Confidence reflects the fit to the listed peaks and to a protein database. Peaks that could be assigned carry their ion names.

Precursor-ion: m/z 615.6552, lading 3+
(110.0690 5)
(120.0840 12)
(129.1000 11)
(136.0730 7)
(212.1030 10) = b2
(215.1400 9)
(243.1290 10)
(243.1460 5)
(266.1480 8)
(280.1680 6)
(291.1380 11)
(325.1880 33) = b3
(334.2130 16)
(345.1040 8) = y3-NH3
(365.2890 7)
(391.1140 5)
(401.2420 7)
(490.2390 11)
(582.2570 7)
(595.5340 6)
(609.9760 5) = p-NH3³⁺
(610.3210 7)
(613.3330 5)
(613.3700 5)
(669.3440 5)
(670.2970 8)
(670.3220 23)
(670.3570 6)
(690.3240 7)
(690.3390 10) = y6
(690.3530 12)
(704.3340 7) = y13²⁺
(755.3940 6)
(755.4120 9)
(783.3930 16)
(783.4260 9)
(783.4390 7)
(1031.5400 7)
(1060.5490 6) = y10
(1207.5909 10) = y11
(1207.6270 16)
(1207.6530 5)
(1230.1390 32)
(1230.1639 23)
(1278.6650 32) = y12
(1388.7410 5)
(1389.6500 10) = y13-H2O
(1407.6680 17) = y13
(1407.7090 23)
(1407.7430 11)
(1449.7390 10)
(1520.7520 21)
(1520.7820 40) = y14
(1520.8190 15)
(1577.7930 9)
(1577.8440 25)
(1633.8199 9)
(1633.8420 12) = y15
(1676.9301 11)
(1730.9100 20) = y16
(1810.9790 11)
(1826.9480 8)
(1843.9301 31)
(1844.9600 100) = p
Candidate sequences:
* NPILEAFGNAKTVKNDN: confident, 99%
Mods: none
Elemental formula: C80H129N23O27
Precursor mass error: +0.5 ppm
Matched intensity: 37%
Backbone bonds with an ion: 8 of 16
Precursor neutral mass: 1843.944 Da
Order not fixed by the main ion series: G8-K11, T12-N17

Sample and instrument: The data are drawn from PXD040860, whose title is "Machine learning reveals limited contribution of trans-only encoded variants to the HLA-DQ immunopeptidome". The sample was taken from Homo sapiens. Experimental condition: run type: fraction series; strain: IHW09090; material: HLA-homozygous B lymphoblastoid cells; medium: RPMI with 15% fetal bovine serum and sodium pyruvate; extract: HLA-DQ-bound peptides (SPVL3 antibody affinity eluate); fraction: RP-HPLC fraction 21. The peptides were analyzed without enzymatic digestion. Tandem mass spectra were obtained on TripleTOF 5600.